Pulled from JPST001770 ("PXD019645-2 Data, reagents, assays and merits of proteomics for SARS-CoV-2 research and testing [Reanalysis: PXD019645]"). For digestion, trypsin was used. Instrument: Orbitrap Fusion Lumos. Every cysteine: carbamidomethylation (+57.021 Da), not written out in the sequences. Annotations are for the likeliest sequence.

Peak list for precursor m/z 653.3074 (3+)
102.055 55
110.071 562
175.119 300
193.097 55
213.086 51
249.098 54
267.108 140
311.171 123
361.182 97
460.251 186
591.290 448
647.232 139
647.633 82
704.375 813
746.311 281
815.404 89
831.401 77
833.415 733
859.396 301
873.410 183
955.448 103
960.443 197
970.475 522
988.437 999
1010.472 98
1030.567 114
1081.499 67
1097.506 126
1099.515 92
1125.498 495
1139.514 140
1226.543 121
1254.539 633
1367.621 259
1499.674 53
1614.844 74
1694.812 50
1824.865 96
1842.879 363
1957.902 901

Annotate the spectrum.
175.119 is y1 +R; 361.182 is y3 +AD; 460.251 is y4 +V; 591.290 is y5 +M; 704.375 is y6 +L; 833.415 is y7 +E; 970.475 is y8 +H; 1099.515 is y9 +E; 1842.879 is y15; 746.311 is b6; 859.396 is b7 +L; 988.437 is b8 +E; 1125.498 is b9 +H; 1254.539 is b10 +E; 1367.621 is b11 +L; 815.404 is y7-H2O; 1081.499 is y9-H2O; 1694.812 is y14-NH3; 1824.865 is y15-H2O; 831.401 is a7; 960.443 is a8; 1097.506 is a9; 1226.543 is a10; 647.633 is parent-NH3(3+); 1957.902 is parent; 249.098 is internal-EH-H2O; 267.108 is internal-EH; 102.055 is immonium E; 110.071 is immonium H

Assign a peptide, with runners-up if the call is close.
DMRDEVLEHELMVADR
Confidence in the match: 0.99